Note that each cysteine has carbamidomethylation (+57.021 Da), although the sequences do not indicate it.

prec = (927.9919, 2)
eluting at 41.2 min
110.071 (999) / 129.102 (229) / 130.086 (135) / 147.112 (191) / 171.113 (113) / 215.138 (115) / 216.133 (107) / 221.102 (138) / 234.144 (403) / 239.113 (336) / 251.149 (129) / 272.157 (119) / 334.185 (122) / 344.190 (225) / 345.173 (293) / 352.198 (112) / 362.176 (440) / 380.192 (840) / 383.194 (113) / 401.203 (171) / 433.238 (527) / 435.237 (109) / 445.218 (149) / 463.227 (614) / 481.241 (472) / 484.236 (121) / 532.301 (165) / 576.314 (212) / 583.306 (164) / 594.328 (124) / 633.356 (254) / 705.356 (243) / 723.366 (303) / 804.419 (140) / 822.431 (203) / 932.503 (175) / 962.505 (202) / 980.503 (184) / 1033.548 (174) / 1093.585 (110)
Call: ELHTLEVTGLETVAQSK - 0.99
Chemical formula: C80H135N21O29
Theoretical neutral mass: 1853.9735 Da
Fragment matches: 110.071 is imm. H | 129.102 is y1-H2O | 130.086 is y1-NH3 | 147.112 is y1 | 171.113 is int. GL | 215.138 is a2 | 216.133 is y2-H2O | 221.102 is int. HT-H2O | 234.144 is y2 | 239.113 is int. HT | 251.149 is int. LH | 272.157 is int. TGL | 344.190 is y3-H2O | 345.173 is y3-NH3 | 352.198 is a3 | 380.192 is b3 | 401.203 is int. TGLE | 433.238 is y4 | 463.227 is b4-H2O | 481.241 is b4 | 576.314 is b5-H2O | 594.328 is b5 | 633.356 is y6 | 705.356 is b6-H2O | 723.366 is b6 | 804.419 is b7-H2O | 822.431 is b7 | 932.503 is y9 | 980.503 is b9 | 1033.548 is y10 | 1093.585 is b10

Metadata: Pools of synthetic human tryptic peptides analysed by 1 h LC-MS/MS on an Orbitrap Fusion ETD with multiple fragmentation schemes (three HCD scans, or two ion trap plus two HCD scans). Sample conditions: run type: standard. Fragmentation method: HCD. These are synthetic peptides, not a digest.